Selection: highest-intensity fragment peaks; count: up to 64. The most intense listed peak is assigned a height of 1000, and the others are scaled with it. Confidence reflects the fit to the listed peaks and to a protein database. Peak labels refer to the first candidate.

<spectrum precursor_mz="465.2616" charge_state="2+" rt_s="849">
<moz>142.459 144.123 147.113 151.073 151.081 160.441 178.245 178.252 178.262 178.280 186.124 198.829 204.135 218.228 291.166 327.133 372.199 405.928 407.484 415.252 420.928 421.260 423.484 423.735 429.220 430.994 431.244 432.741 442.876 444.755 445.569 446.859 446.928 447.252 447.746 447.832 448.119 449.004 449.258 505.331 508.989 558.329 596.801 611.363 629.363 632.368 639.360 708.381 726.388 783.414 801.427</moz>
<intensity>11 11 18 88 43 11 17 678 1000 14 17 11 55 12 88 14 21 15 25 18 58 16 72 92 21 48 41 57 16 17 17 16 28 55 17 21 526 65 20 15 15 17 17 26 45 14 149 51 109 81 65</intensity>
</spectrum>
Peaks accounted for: y1 at 147.113 | y2 at 204.135 | y3 at 291.166 | y6 at 558.329 | y7 at 629.363 | b4 at 372.199 | b5 at 429.220 | b7 at 639.360 | b8 at 726.388 | b9 at 783.414 | y2-H2O at 186.124 | b8-H2O at 708.381 | a7 at 611.363
Best hit: GSRAGPLSGK
Conf.: 99%
Formula: C38H68N14O13; Share of listed intensity explained: 18%; Cleavages seen: 6 of 9; Residues whose order the peaks leave open: G1-R3, P6-L7

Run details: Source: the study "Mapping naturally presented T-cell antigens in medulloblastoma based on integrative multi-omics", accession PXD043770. Taxonomy: Homo sapiens. Sample details: material: brain tumor tissue; clinical group: medulloblastoma; extract: HLA class I immunoprecipitation (W6/32). Prep note: protease digestion skipped. The fragmentation method was CID, and the measurements were made on Orbitrap Fusion Lumos.